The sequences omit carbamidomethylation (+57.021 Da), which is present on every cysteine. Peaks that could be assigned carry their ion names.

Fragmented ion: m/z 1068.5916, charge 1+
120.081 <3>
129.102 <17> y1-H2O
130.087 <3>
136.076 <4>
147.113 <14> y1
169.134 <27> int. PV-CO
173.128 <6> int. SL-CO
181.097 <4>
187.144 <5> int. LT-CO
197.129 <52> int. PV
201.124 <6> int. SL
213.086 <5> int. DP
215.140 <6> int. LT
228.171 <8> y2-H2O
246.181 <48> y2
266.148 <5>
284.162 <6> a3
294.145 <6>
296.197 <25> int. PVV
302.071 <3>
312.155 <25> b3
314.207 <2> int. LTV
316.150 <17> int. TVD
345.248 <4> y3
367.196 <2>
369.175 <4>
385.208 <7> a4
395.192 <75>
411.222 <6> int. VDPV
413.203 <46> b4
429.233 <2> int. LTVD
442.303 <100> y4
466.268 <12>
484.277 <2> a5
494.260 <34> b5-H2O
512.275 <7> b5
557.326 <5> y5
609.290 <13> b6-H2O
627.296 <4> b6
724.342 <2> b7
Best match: [-17.0265]-QSLTVDPVVK
Confidence in the match: confident
PTMs: cyclisation to pyroglutamate on the N-terminus
Elemental formula: C48H81N11O16
Calculated monoisotopic mass: 1067.5863 Da
Share of listed intensity explained: 81%
Source protein: Heat shock 70 kDa protein 4 (Hspa4, Q61316)
Protein positions: 756-765
Species: Mus musculus
Observed mass: 1067.584 Da
Order not shown by the fragments: Q1-L3

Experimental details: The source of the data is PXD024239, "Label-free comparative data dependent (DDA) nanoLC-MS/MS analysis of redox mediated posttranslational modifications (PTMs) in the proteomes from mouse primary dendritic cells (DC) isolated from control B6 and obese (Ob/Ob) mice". Derived from Mus musculus. The digestion used trypsin. The instrument in this experiment was Q Exactive HF.